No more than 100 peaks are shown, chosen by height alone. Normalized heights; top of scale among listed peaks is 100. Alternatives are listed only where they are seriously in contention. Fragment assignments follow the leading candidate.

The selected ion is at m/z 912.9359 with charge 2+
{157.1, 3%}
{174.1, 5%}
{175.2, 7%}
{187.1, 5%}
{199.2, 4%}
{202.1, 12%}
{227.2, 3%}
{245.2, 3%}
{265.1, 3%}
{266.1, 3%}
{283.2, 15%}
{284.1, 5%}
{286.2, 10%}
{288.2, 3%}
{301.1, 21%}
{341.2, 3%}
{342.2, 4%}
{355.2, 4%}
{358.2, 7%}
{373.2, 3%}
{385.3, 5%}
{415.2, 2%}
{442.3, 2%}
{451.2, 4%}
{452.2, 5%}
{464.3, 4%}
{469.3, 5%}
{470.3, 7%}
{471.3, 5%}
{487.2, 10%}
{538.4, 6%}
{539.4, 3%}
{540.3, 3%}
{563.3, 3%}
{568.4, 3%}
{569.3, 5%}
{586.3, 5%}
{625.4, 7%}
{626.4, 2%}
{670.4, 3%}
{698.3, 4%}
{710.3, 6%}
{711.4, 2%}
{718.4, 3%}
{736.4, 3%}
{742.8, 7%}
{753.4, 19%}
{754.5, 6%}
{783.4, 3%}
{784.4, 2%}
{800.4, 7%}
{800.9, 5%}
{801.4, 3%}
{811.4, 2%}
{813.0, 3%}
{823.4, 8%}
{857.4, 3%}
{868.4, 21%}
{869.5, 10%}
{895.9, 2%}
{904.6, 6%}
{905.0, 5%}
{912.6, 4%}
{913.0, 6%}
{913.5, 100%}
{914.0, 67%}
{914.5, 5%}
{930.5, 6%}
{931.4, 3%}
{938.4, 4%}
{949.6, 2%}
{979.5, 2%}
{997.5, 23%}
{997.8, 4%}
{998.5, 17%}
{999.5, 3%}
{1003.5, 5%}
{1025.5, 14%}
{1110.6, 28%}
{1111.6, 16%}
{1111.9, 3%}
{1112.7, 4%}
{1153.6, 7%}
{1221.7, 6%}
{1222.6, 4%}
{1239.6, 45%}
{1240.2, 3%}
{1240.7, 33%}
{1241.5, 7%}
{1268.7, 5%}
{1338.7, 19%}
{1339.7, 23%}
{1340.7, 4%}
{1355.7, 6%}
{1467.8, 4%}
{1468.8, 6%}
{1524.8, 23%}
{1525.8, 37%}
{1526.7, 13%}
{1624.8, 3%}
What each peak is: 175.2: y1 +R | 288.2: y2 +I | 451.2: y3 +Y | 538.4: y4 +S | 625.4: y5 +S | 753.4: y6 +Q | 868.4: y7 +D | 997.5: y8 +E | 1110.6: y9 +L | 1239.6: y10 +E | 1338.7: y11 +V | 1467.8: y12 +E | 1524.8: y13 +G | 202.1: b2 +NS | 301.1: b3 +V | 358.2: b4 +G | 487.2: b5 +E | 586.3: b6 +V | 157.1: y1-H2O | 736.4: y6-NH3 | 979.5: y8-H2O | 1221.7: y10-H2O | 283.2: b3-H2O | 341.2: b4-NH3 | 469.3: b5-H2O | 470.3: b5-NH3 | 568.4: b6-H2O | 569.3: b6-NH3 | 698.3: b7-NH3 | 811.4: b8-NH3 | 174.1: a2 | 626.4: y5 iso1 | 754.5: y6 iso1 | 869.5: y7 iso1 | 1111.6: y9 iso1
Assignment: NSVGEVELEDQSSYIR
Match confidence: 0.99
Lower-ranked matches: none in contention
Mods: none
Elemental formula: C76H121N21O31
Theoretical neutral mass: 1823.8537 Da
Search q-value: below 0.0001
From protein: Nitroreductase (Nmar_1011, A9A3H5)
Measured neutral mass: 1823.857 Da

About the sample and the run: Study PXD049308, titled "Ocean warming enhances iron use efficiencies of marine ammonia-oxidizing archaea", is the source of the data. organism=Nitrosopumilus maritimus SCM1. Mid-exponential cells; proteins extracted by modified bead-beating method, trypsin digested; LC-MS/MS on Dionex nanoLC coupled to Thermo Orbitrap Fusion. Sample details: strain: SCM1; material: whole cells; medium: trace metal clean medium with 1 mM ammonia. Proteins were proteolysed with trypsin. Acquisition instrument: Orbitrap Fusion. Fragments were measured at unit resolution, so match them within 0.5 m/z.